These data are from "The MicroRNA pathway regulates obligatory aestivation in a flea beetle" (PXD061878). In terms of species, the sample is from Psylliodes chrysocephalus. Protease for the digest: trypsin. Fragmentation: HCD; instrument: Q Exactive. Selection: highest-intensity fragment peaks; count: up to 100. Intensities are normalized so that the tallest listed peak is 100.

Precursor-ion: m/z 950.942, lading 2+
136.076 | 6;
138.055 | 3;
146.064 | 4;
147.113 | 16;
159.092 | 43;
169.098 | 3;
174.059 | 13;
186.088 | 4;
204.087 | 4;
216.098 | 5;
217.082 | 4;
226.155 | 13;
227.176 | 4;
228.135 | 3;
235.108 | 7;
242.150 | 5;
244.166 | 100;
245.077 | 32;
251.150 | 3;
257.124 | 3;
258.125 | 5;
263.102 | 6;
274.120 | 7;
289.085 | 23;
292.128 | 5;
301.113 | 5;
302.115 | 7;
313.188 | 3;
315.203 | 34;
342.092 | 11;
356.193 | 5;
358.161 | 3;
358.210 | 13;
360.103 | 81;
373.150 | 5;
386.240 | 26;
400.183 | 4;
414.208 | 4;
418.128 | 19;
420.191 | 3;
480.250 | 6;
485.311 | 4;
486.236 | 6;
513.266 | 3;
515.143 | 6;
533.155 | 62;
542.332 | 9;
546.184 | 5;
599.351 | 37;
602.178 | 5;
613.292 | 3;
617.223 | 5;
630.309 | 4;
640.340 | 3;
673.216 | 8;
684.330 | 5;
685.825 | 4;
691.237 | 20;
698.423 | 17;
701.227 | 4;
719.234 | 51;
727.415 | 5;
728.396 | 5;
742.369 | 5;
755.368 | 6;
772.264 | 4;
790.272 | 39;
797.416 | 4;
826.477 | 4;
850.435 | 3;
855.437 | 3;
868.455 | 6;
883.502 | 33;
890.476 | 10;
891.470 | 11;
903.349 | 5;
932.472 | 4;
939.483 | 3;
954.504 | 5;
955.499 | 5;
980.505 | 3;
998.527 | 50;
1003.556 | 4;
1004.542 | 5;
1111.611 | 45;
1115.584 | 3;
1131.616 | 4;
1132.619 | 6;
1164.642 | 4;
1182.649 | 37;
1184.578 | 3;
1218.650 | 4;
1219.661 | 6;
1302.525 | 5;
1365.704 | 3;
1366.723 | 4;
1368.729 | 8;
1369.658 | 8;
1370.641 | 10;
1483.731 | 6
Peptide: [Acetyl]-MDEDWALDGQVGGVAAPK (99%)
PTMs: acetylation on the N-terminus | Molecular formula: C82H125N21O29S | Monoisotopic mass: 1899.8673 Da | Intensity explained: 78% | Precursor neutral mass: 1899.869 Da
Ion assignments:
ion	m/z
a1	146.064
y1	147.113
immonium W	159.092
internal-AP	169.098
b1	174.059
internal-GQ	186.088
internal-DE-CO	217.082
y2-H2O	226.155
internal-QV	228.135
internal-VAA	242.150
y2	244.166
internal-DE	245.077
internal-WA	258.125
internal-DW-CO	274.120
b2	289.085
internal-DGQ	301.113
internal-DW	302.115
internal-VGGV	313.188
y3	315.203
internal-DED-H2O	342.092
internal-DED	360.103
internal-DWA	373.150
y4	386.240
internal-DGQV	400.183
b3	418.128
y5	485.311
internal-DWAL	486.236
b4-H2O	515.143
b4	533.155
y6	542.332
internal-DEDW	546.184
y7	599.351
a5	691.237
y8	698.423
b5-H2O	701.227
b5	719.234
b6-H2O	772.264
b6	790.272
y9	826.477
y10	883.502
b7	903.349
y11	998.527
y12	1111.611
y13-H2O	1164.642
y13	1182.649
b11	1302.525
y14	1368.729